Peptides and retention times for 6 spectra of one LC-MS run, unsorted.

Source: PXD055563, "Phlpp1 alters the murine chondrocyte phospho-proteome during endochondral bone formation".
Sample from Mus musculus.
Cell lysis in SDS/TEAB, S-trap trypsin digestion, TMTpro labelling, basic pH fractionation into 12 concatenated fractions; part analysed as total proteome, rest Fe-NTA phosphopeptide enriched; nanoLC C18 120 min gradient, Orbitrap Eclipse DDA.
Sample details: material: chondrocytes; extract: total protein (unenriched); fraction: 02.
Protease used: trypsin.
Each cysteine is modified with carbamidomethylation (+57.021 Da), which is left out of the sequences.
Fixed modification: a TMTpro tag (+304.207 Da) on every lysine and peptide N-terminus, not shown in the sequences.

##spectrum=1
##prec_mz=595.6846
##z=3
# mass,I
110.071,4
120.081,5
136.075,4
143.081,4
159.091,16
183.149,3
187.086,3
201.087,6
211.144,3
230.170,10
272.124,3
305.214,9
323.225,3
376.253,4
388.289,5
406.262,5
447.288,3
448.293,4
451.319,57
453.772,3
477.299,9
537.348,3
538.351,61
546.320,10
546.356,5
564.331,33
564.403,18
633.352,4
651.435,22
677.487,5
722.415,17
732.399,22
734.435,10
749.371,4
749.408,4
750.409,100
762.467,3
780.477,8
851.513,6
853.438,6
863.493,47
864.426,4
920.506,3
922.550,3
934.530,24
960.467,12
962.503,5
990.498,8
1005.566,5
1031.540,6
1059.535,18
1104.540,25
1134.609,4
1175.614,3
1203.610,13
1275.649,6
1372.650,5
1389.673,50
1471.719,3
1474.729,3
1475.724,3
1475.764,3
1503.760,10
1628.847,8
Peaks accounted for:
- y1 +K, 451.319
- y2 +S, 538.351
- y3 +L, 651.435
- y4 +E, 780.477
- y5 +A, 851.513
- y6 +A, 922.550
- b1 +T, 406.262
- b2 +A, 477.299
- b3 +S, 564.331
- b4 +W, 750.409
- b5 +L, 863.493
- b6 +A, 934.530
- b7 +A, 1005.566
- b8 +E, 1134.609
- y4-H2O, 762.467
- b3-H2O, 546.320
- b4-H2O, 732.399
- a4, 722.415
- int(AA), 143.081
- int(AE), 201.087
- int(AAE), 272.124
- immonium W, 159.091
- intact tag, 305.214
First choice: TASWLAAELSK, probability 0.99
RT: 104.5 min

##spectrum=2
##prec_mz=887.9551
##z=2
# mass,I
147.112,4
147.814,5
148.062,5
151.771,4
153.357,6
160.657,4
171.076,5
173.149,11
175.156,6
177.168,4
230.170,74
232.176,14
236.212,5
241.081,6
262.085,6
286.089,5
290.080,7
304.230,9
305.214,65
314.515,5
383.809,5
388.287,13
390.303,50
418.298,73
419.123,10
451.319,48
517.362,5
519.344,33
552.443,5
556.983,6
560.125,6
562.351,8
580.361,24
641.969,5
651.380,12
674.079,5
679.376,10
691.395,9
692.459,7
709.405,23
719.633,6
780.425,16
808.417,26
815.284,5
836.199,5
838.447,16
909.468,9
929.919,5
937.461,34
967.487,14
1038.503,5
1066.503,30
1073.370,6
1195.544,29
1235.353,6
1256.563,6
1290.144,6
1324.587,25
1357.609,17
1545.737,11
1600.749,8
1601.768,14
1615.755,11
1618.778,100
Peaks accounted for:
- y1 +K, 451.319
- y2 +E, 580.361
- y3 +E, 709.405
- y4 +E, 838.447
- y5 +E, 967.487
- y7 +CE, 1256.563
- y8 +T, 1357.609
- b1 +L, 418.298
- b2 +T, 519.344
- b3 +C, 679.376
- b4 +E, 808.417
- b5 +E, 937.461
- b6 +E, 1066.503
- b7 +E, 1195.544
- b8 +E, 1324.587
- y2-H2O, 562.351
- y3-H2O, 691.395
- a1, 390.303
- a3, 651.380
- a4, 780.425
- a5, 909.468
- a6, 1038.503
- int(TC), 262.085
- int(CE), 290.080
- int(CEE), 419.123
- intact tag, 305.214
First choice: LTCEEEEEK, probability 0.99
RT: 54.9 min

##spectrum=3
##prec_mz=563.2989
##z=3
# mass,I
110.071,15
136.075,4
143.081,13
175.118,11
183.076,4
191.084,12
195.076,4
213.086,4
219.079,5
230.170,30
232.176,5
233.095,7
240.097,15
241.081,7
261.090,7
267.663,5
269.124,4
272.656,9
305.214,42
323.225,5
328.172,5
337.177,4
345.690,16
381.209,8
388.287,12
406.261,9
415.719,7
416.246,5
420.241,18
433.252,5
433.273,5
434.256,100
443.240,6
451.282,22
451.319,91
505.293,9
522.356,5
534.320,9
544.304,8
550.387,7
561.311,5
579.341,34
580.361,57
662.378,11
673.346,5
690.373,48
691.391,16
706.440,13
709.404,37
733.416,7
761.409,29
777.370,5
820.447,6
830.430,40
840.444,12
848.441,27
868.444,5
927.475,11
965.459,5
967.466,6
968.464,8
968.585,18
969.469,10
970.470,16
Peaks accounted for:
- y1 +K, 451.319
- y2 +E, 580.361
- y3 +E, 709.404
- y4 +M, 840.444
- y5 +S, 927.475
- b1 +E, 434.256
- b3 +QQ, 690.373
- b4 +A, 761.409
- b5 +S, 848.441
- y3-H2O, 691.391
- b2-H2O, 544.304
- b3-NH3, 673.346
- b5-H2O, 830.430
- a1, 406.261
- a2, 534.320
- a3, 662.378
- a4, 733.416
- a5, 820.447
- int(SM-CO), 191.084
- int(SM), 219.079
- int(ME-CO), 233.095
- int(ME), 261.090
- intact tag, 305.214
First choice: EQQASMEEK, probability 0.99
RT: 43.4 min

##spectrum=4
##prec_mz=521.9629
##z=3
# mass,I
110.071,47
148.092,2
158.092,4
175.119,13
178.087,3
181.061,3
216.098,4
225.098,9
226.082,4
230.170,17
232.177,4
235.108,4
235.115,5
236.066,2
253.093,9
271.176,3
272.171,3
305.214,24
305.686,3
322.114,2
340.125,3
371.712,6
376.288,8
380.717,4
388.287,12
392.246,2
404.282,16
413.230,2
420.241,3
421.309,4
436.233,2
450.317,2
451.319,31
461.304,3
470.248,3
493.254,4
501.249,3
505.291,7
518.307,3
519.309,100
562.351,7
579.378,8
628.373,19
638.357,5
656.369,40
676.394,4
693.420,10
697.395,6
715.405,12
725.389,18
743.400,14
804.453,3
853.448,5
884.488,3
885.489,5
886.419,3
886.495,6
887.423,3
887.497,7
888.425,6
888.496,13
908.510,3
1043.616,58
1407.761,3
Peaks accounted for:
- y1 +K, 451.319
- y2 +Q, 579.378
- y3 +N, 693.420
- y5 +SQ, 908.510
- b1 +V, 404.282
- b2 +D, 519.309
- b3 +H, 656.369
- b4 +S, 743.400
- b5²⁺ +Q, 436.233
- b6²⁺ +N, 493.254
- y2-NH3, 562.351
- y3-NH3, 676.394
- y4-NH3, 804.453
- b3-H2O, 638.357
- b4-H2O, 725.389
- b5-H2O, 853.448
- a1, 376.288
- a3, 628.373
- a4, 715.405
- int(SQ), 216.098
- int(HS), 225.098
- int(DH), 253.093
- int(DHS-H2O), 322.114
- int(DHS), 340.125
- immonium H, 110.071
- intact tag, 305.214
First choice: VDHSQNQK, probability 0.99
RT: 26.0 min

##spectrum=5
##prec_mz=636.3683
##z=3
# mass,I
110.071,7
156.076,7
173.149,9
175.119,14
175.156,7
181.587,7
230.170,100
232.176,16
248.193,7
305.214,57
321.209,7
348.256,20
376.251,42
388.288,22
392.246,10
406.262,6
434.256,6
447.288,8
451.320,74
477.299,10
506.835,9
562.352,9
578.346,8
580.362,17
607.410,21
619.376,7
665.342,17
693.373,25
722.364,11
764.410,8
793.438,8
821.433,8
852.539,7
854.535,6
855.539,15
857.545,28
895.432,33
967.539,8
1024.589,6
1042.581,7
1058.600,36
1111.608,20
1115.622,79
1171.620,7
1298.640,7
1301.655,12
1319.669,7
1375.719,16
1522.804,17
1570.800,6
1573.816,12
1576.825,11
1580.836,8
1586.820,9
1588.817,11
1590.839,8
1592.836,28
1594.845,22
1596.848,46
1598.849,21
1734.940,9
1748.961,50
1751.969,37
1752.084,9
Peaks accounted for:
- y1 +K, 451.320
- y2 +E, 580.362
- y3²⁺ +K, 506.835
- b1 +A, 376.251
- b2 +T, 477.299
- b3 +T, 578.346
- b4 +D, 693.373
- b6 +SD, 895.432
- y2-H2O, 562.352
- a1, 348.256
- int(SDKE), 764.410
- intact tag, 305.214
First choice: ATTDSDKEK, probability 0.99
RT: 38.8 min

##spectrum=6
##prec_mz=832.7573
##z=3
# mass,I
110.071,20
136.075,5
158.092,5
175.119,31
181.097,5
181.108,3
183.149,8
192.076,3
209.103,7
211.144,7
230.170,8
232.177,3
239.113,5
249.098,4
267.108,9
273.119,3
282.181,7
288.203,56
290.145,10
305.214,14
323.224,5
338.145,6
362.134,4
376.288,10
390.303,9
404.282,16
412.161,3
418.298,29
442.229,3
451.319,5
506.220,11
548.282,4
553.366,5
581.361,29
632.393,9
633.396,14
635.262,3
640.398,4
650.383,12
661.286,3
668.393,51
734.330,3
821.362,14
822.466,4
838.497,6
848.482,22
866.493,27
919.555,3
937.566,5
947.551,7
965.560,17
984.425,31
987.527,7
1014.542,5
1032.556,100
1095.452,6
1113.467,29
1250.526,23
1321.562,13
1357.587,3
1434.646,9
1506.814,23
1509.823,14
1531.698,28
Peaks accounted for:
- y1 +R, 175.119
- y2 +D, 290.145
- y4 +SE, 506.220
- y5 +E, 635.262
- y6 +V, 734.330
- y7 +S, 821.362
- y8 +Y, 984.425
- y9 +E, 1113.467
- y10 +H, 1250.526
- y11 +A, 1321.562
- y11²⁺, 661.286
- y12 +L, 1434.646
- y13 +P, 1531.698
- b1 +L, 418.298
- b2 +Y, 581.361
- b3 +S, 668.393
- b5 +PT, 866.493
- b6 +V, 965.560
- y1-NH3, 158.092
- y2-NH3, 273.119
- y9-H2O, 1095.452
- b3-H2O, 650.383
- b5-H2O, 848.482
- b6-H2O, 947.551
- a1, 390.303
- a2, 553.366
- a3, 640.398
- a5, 838.497
- a6, 937.566
- int(AH-CO), 181.108
- int(PL-CO), 183.149
- int(AH), 209.103
- int(PL), 211.144
- int(HE-CO), 239.113
- int(HE-H2O), 249.098
- int(HE), 267.108
- int(PLA), 282.181
- int(AHE), 338.145
- int(PLAHE), 548.282
- immonium H, 110.071
- immonium Y, 136.075
- intact tag, 305.214
First choice: LYSPTVPLAHEYSVESEDR, probability 0.99
RT: 82.7 min